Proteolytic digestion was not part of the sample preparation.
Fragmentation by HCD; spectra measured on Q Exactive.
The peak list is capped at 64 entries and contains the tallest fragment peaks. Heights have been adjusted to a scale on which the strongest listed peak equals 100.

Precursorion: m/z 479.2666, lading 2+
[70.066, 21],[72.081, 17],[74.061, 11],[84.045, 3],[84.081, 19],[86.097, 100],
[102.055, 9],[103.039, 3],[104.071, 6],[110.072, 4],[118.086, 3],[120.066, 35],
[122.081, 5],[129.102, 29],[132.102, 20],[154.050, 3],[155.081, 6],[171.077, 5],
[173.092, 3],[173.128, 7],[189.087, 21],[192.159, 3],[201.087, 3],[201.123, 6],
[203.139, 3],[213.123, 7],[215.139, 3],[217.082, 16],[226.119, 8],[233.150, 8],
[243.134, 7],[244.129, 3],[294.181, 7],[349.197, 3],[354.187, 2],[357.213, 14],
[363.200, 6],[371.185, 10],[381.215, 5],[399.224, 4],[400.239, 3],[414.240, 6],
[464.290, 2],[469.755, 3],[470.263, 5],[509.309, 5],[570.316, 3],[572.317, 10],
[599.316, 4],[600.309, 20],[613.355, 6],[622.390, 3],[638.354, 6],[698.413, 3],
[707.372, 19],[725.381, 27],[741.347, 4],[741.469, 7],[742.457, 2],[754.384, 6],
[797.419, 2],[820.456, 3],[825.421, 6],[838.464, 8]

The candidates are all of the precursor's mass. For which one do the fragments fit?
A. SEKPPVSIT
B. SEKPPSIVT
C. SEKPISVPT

The peptide is SEKPPVSIT (A).

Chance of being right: 98%
Assigned peaks:
* 70.066 = immonium P
* 72.081 = immonium V
* 74.061 = immonium T
* 84.045 = immonium E-H2O
* 84.081 = immonium K-NH3
* 86.097 = immonium L/I
* 102.055 = y1-H2O+
* 120.066 = y1+
* 173.128 = int. SI-CO
* 189.087 = a2+
* 201.123 = int. SI
* 215.139 = y2-H2O+
* 217.082 = b2+
* 233.150 = y2+
* 294.181 = int. PPV
* 354.187 = b7-H2O++
* 363.200 = b7++
* 381.215 = int. PPVS
* 470.263 = precursor-H2O++
* 613.355 = y6+
* 638.354 = b6+
* 707.372 = b7-H2O+
* 725.381 = b7+
* 820.456 = b8-H2O+
* 838.464 = b8+